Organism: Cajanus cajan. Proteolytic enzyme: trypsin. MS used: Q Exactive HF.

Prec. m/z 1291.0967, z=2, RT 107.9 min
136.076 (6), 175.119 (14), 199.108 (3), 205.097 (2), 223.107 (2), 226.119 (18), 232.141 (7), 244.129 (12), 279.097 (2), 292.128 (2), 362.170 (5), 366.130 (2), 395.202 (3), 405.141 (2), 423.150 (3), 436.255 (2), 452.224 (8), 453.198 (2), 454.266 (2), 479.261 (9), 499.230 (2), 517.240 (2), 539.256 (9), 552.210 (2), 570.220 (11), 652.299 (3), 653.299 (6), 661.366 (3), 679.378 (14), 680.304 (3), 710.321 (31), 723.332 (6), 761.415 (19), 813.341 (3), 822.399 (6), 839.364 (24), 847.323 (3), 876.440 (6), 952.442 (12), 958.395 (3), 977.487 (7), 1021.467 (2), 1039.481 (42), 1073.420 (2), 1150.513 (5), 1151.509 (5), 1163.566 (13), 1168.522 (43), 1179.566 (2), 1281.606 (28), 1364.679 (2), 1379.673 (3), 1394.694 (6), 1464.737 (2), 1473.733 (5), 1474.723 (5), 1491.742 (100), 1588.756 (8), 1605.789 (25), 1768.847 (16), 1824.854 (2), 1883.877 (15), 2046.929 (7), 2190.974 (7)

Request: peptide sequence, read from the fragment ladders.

With m/z 1291.0967 and charge 2+, the precursor has a neutral mass of 2580.179 Da.

y ions, from the C-terminus, starting at water plus a proton (19.018):
y1 175.119: +156.101 = R
y2 232.141: +57.022 = G
y3 395.202: +163.061 = Y
y4 452.224: +57.022 = G
y5 539.256: +87.032 = S
y6 653.299: +114.043 = N
y7 710.321: +57.022 = G
y8 839.364: +129.043 = E
y9 952.442: +113.078 = L/I
y10 1039.481: +87.039 = S
y11 1168.522: +129.041 = E
y12 1281.606: +113.084 = L/I
y13 1394.694: +113.088 = L/I
y14 1491.742: +97.048 = P
y15 1605.789: +114.047 = N
y16 1768.847: +163.058 = Y
y17 1883.877: +115.030 = D
y18 2046.929: +163.052 = Y
y20 2190.974: +144.045 = tentatively G + S, order unknown
From the last y ion to the whole peptide (MH+): 390.21 = a stretch that the mass alone does not identify

b ions in order from the N-terminus, measured from a proton (1.007):
b(n) 244.129: +243.122 = tentatively D + K, or R + S, order unknown
b(n) 813.341: +569.212 = a stretch that the mass alone does not identify

Given the precursor mass, the b ion at 244.129 and the y ion at 2190.974 break bonds that are 147.09 apart: F

These steps get as far as [243.122 Da]F[144.045 Da]YDYNPLLESLEGNSGYGR, leaving the gaps open. L = Leu or Ile.

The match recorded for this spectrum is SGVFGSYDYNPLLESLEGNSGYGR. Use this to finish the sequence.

243.122 Da is SGV, whose residues add up to 243.122.
144.045 Da is GS, whose residues add up to 144.053.
The whole peptide comes to 2580.177 Da, against 2580.179 measured.

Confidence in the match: 99%
Fragment ions: 136.08: imm. Y; 175.12: y1; 205.10: FG internal; 226.12: b3-H2O; 232.14: y2; 244.13: b3; 279.10: YD internal; 292.13: FGS internal; 366.13: SYD internal; 395.20: y3; 423.15: GSYD internal; 452.22: y4; 517.24: b6-H2O; 539.26: y5; 653.30: y6; 680.30: b7-H2O; 710.32: y7; 813.34: b8; 839.36: y8; 952.44: y9; 958.40: b9-H2O; 1021.47: y10-H2O; 1039.48: y10; 1073.42: b10-NH3; 1150.51: y11-H2O; 1151.51: y11-H2O M+1; 1168.52: y11; 1281.61: y12; 1394.69: y13; 1473.73: y14-H2O; 1474.72: y14-NH3; 1491.74: y14; 1588.76: y15-NH3; 1605.79: y15; 1768.85: y16; 1883.88: y17; 2046.93: y18; 2190.97: y20